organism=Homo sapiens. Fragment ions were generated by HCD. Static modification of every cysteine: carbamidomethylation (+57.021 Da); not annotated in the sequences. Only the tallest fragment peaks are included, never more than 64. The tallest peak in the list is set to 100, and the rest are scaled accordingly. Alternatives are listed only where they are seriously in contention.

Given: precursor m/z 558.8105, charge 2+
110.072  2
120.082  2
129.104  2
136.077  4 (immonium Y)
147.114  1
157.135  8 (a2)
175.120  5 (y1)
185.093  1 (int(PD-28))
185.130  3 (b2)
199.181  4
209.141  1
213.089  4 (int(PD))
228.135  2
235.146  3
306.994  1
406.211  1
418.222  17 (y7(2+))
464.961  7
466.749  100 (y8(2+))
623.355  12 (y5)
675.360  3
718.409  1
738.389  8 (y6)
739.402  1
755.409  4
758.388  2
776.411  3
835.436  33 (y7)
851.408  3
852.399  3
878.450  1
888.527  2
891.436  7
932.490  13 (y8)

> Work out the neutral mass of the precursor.
That works out to 1115.606 Da: (m/z − 1.00728) × 2.

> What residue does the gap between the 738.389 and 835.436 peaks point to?
The peaks are 97.047 apart, matching proline (P) with residue mass 97.053.

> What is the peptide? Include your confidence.
1) ALPPDYSVVR | 99%

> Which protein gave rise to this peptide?
Ly6/PLAUR domain-containing protein 5 (LYPD5, Q6UWN5), residues 92 to 101.

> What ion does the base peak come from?
The ion observed at m/z 466.749 is y8(2+). It represents the last 8 residues (PPDYSVVR), charge 2+.